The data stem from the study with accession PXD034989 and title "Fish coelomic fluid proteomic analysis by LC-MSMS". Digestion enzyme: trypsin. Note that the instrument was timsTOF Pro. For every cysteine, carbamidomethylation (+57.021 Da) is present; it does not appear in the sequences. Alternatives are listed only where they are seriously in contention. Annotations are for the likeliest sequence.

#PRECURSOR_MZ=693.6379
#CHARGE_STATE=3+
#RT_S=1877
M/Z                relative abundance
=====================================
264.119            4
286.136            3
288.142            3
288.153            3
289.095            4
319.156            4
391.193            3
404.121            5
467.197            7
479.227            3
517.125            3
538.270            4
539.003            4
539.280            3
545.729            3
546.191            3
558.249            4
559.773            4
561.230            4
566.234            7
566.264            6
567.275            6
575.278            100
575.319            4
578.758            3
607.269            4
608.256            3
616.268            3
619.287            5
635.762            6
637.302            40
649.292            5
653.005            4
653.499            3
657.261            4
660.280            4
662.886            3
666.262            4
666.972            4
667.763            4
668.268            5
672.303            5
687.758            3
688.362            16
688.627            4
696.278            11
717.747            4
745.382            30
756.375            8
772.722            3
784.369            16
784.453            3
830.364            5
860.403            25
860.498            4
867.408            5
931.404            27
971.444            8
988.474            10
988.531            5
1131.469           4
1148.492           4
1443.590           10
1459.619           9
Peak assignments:
391.193: y3 +SER
575.278: y5 +PS
288.142: y5++
688.362: y6 +I
745.382: y7 +G
860.403: y8 +D
988.474: y9 +Q
1148.492: y10 +C
467.197: b5
566.264: b6 +V
637.302: b7 +A
319.156: b7++
784.369: b8 +F
931.404: b9 +M(+15.99)
667.763: b12++ +CQD
696.278: b13++ +G
558.249: y5-NH3
971.444: y9-NH3
1131.469: y10-NH3
566.234: y10-NH3++
619.287: b7-H2O
867.408: b9-CH4SO
687.758: b13-NH3++
538.270: a6
756.375: a8
672.303: parent-CH4SO+++
286.136: int DGI
289.095: int CQ
404.121: int CQD
668.268: b12++ iso1
Interpretation: SGHGQVAFM(+15.99)CQDGIPSSER
Estimated confidence: almost certain, 99%
Other contenders: none
Molecular formula: C84H131N27O31S2
Monoisotopic mass: 2077.8946 Da
Share of listed intensity explained: 72%
Bond coverage: 11 of 18
Order not fixed by the main ion series: S1-Q5, P15-S16, S17-R19